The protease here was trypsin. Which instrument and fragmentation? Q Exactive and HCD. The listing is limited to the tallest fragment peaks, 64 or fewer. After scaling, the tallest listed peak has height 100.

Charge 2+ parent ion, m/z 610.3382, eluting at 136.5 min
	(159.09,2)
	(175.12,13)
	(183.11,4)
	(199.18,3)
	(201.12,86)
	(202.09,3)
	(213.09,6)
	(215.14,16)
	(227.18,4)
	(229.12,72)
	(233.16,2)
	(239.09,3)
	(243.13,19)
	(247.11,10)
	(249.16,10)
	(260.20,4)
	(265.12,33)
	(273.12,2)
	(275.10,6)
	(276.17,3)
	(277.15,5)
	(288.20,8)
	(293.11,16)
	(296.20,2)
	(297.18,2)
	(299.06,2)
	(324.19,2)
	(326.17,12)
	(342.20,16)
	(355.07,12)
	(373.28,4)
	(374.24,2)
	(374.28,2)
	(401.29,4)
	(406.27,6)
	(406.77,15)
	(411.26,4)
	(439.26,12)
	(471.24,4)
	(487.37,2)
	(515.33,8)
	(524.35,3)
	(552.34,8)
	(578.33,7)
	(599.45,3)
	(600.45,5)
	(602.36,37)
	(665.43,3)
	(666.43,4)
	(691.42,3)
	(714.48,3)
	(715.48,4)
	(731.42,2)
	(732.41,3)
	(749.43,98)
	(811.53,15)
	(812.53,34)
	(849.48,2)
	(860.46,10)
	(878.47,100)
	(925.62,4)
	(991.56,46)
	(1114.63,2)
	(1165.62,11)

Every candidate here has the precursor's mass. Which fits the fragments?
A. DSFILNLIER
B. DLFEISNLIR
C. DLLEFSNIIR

Pick C, DLLEFSNIIR. Series b and y, matched ions: 1 for A, 7 for B and 11 for C.

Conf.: confident, 99%
Identified fragments: 175.12 -> y1 | 288.20 -> y2 | 401.29 -> y3 | 515.33 -> y4 | 602.36 -> y5 | 749.43 -> y6 | 878.47 -> y7 | 991.56 -> y8 | 229.12 -> b2 | 342.20 -> b3 | 471.24 -> b4 | 731.42 -> y6-H2O | 732.41 -> y6-NH3 | 860.46 -> y7-H2O | 324.19 -> b3-H2O | 201.12 -> a2 | 199.18 -> LL-CO internal | 215.14 -> LE-CO internal | 227.18 -> LL internal | 243.13 -> LE internal